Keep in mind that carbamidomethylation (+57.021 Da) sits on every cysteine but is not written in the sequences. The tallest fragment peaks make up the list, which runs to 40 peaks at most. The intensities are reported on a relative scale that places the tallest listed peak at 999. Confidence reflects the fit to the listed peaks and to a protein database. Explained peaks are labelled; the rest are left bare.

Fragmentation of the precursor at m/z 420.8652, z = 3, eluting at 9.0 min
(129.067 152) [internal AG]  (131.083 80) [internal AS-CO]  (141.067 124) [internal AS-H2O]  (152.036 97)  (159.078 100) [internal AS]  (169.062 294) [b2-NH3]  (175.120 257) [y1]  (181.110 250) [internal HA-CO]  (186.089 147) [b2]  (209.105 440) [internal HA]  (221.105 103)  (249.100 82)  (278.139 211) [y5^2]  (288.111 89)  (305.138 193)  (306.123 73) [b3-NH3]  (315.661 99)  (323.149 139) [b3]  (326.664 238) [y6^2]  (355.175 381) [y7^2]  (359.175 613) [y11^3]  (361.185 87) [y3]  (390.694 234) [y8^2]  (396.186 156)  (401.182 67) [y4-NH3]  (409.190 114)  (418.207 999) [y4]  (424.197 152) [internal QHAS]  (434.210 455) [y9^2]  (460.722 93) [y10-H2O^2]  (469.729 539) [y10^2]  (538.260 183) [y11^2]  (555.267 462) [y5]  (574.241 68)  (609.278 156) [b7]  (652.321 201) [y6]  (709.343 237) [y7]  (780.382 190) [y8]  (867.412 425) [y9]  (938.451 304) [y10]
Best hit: GQHASAGPHGGER (99%)
Modifications: none
Share of listed intensity explained: 89%
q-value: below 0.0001
Observed mass: 1259.574 Da
Order not shown by the fragments: G1-Q2, G11-E12

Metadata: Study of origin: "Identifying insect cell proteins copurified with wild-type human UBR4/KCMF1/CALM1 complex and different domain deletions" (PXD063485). Taxonomy: Trichoplusia ni. Conditions of this sample: strain: High Five cells; material: purified recombinant human UBR4/KCMF1/CALM1 complex with copurified insect proteins; extract: HisTrap affinity and size-exclusion purification. The protease here was trypsin. MS/MS on Orbitrap Exploris 480, fragmentation by HCD.